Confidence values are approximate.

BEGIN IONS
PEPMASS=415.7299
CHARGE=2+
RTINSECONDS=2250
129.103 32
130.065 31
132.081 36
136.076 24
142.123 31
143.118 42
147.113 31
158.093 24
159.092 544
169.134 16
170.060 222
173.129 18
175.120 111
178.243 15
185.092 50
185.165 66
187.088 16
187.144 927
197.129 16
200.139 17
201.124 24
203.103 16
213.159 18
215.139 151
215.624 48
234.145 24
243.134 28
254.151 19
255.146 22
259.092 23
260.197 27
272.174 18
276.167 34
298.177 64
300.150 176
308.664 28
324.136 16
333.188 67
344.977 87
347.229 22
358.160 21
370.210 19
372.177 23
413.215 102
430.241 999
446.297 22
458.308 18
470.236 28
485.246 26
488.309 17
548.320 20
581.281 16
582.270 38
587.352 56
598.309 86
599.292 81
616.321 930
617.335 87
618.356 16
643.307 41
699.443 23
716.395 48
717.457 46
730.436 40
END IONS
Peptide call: TIWPGTR
Estimated confidence: 0.99
PTMs: none
Elemental formula: C38H59N11O10
Monoisotopic mass: 829.4446 Da
Precursor error: +0.7 ppm
Share of listed intensity explained: 72%
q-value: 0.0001
Labelled peaks: {"175.120": "y1", "276.167": "y2", "333.188": "y3", "430.241": "y4", "215.624": "y4^2+", "616.321": "y5", "308.664": "y5^2+", "215.139": "b2", "158.093": "y1-NH3", "413.215": "y4-NH3", "598.309": "y5-H2O", "599.292": "y5-NH3", "300.150": "y5-NH3^2+", "197.129": "b2-H2O", "187.144": "a2", "159.092": "W immonium"}
Likely also present: IEELLGR, charge 2, m/z 415.24; its peaks: b2 243.134, b3 372.177, y4 458.308, y5 587.352, y6 716.395

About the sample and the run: This sample is of Moorella thermoacetica ATCC 39073 origin. Proteomics of the Moorella thermoacetica-CdS photosynthetic biohybrid system, aiming to clarify electron transport, CO2 fixation and energy production. Conditions of this sample: strain: ATCC 39073. The proteins underwent trypsin digestion. Tandem mass spectra were obtained on Orbitrap Fusion Lumos by means of HCD fragmentation.